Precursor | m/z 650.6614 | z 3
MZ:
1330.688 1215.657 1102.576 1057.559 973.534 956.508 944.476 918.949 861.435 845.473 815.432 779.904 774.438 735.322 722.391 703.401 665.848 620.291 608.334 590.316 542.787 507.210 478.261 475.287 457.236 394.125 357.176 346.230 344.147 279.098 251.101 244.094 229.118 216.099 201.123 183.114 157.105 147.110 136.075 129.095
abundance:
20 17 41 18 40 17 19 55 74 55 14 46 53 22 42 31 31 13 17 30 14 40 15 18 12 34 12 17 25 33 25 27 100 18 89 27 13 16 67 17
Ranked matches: {"LDYDLDLEQAALDEAKK": "confident"}
Calculated monoisotopic mass: 1948.9630 Da; Bond coverage: 13 of 16; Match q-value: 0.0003
Peak identities: 229.118 (b2) | 201.123 (a2) | 861.435 (y15++) | 136.075 (Imm-Y) | 918.949 (y16++) | 845.473 (y8) | 774.438 (y7) | 779.904 (y14++) | 722.391 (y13++) | 1102.576 (y10) | 507.210 (b4) | 973.534 (y9) | 394.125 (int(DYD)) | 279.098 (int(DY)) | 703.401 (y6) | 665.848 (y12++) | 590.316 (y5) | 344.147 (int(DLD)) | 251.101 (int(DY-CO)) | 735.322 (b6) | 1330.688 (y12) | 475.287 (y4) | 1215.657 (y11) | 608.334 (y11++) | 956.508 (y9-NH3) | 478.261 (y9-H2O++) | 542.787 (y10-H2O++) | 620.291 (b5)
Likely interfering peptide: NELESFAYSLK [z=2] - 244.094 (b2) | 357.176 (b3) | 815.432 (y7) | 944.476 (y8) | 1057.559 (y9)

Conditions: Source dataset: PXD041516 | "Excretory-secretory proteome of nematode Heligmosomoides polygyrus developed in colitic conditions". In terms of species, the sample is from Heligmosomoides polygyrus bakeri. Sample conditions: material: excretory-secretory products; time: L4 stage (6 days post infection). Enzyme: trypsin. Which instrument? LTQ Orbitrap Elite.